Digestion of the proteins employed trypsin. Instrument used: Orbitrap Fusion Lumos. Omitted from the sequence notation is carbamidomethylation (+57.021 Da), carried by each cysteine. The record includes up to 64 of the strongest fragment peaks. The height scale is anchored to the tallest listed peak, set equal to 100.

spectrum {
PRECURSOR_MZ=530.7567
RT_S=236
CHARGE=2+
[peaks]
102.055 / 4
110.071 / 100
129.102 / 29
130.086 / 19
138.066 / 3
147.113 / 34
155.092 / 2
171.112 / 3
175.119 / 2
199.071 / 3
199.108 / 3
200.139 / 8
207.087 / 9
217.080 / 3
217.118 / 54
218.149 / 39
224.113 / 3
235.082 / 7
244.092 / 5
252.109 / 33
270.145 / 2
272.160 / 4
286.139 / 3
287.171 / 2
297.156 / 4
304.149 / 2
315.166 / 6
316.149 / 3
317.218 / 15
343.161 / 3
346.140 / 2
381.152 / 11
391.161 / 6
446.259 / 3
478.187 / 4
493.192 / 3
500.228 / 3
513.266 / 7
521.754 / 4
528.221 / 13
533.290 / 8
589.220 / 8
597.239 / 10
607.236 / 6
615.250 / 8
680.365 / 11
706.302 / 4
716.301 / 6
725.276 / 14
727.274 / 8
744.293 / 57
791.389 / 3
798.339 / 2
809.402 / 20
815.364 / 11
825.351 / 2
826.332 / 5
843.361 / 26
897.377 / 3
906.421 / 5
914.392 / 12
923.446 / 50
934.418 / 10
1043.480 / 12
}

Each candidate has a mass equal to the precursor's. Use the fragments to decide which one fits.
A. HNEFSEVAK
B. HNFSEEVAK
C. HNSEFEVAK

A, HNEFSEVAK. Totals of matched b and y ions: 15 for A, 11 for B and 11 for C.

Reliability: firm, 99%
Labelled peaks:
110.071,imm(H)
744.293,b6
923.446,y8
218.149,y2
147.113,y1
252.109,b2
129.102,y1-H2O
843.361,b7
809.402,y7
130.086,y1-NH3
317.218,y3
528.221,b4
914.392,b8
680.365,y6
815.364,a7
381.152,b3
597.239,b5-H2O
727.274,b6-NH3
615.250,b5
200.139,y2-H2O
533.290,y5
235.082,b2-NH3
716.301,a6
391.161,int. NEF
826.332,b7-NH3
906.421,y8-NH3
244.092,int. NE
521.754,prec-H2O^2
102.055,imm(E)
199.071,int. SE-H2O
446.259,y4
493.192,int. EFSE
897.377,b8-NH3
224.113,a2
316.149,int. SEV
217.080,int. SE
171.112,int. VA
500.228,a4
791.389,y7-H2O
825.351,b7-H2O